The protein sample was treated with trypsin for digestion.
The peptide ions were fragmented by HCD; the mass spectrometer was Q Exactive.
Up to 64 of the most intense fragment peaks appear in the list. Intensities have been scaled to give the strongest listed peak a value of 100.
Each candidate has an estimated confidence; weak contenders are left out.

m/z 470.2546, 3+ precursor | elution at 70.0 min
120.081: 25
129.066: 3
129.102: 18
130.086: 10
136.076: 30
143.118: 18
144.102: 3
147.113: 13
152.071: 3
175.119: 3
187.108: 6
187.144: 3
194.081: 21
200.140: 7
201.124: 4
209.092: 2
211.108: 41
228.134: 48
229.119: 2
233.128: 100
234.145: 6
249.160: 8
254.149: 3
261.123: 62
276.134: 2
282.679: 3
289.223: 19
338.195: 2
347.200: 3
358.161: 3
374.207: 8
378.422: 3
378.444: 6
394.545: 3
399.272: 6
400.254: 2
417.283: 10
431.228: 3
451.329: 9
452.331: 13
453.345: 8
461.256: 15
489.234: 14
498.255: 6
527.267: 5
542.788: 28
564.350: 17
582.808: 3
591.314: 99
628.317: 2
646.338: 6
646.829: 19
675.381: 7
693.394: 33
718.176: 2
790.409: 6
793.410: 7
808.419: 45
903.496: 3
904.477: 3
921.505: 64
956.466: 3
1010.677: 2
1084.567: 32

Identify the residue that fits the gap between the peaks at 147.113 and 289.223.
The gap amounts to 142.110; the matching residue is lysine (K) with methylation at residue mass 142.111.

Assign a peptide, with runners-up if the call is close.
VQPYLDEFQK[Methyl]K, 90%

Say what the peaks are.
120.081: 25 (immonium F)
129.066: 3 (?)
129.102: 18 (y1-H2O+)
130.086: 10 (y1-NH3+)
136.076: 30 (immonium Y)
143.118: 18 (?)
144.102: 3 (?)
147.113: 13 (y1+)
152.071: 3 (?)
175.119: 3 (?)
187.108: 6 (?)
187.144: 3 (?)
194.081: 21 (?)
200.140: 7 (a2+)
201.124: 4 (int(LD-CO))
209.092: 2 (?)
211.108: 41 (b2-NH3+)
228.134: 48 (b2+)
229.119: 2 (int(LD))
233.128: 100 (int(PY-CO))
234.145: 6 (?)
249.160: 8 (?)
254.149: 3 (?)
261.123: 62 (int(PY))
276.134: 2 (int(FQ))
282.679: 3 (y4++)
289.223: 19 (y2+)
338.195: 2 (y5-H2O++)
347.200: 3 (y5++)
358.161: 3 (int(LDE))
374.207: 8 (int(PYL))
378.422: 3 (?)
378.444: 6 (?)
394.545: 3 (y9+++)
399.272: 6 (y3-H2O+)
400.254: 2 (y3-NH3+)
417.283: 10 (y3+)
431.228: 3 (?)
451.329: 9 (?)
452.331: 13 (?)
453.345: 8 (?)
461.256: 15 (y7++)
489.234: 14 (int(PYLD))
498.255: 6 (?)
527.267: 5 (?)
542.788: 28 (y8++)
564.350: 17 (y4+)
582.808: 3 (?)
591.314: 99 (y9++)
628.317: 2 (?)
646.338: 6 (y10-H2O++)
646.829: 19 (y10-NH3++)
675.381: 7 (y5-H2O+)
693.394: 33 (y5+)
718.176: 2 (?)
790.409: 6 (y6-H2O+)
793.410: 7 (?)
808.419: 45 (y6+)
903.496: 3 (y7-H2O+)
904.477: 3 (y7-NH3+)
921.505: 64 (y7+)
956.466: 3 (?)
1010.677: 2 (?)
1084.567: 32 (y8+)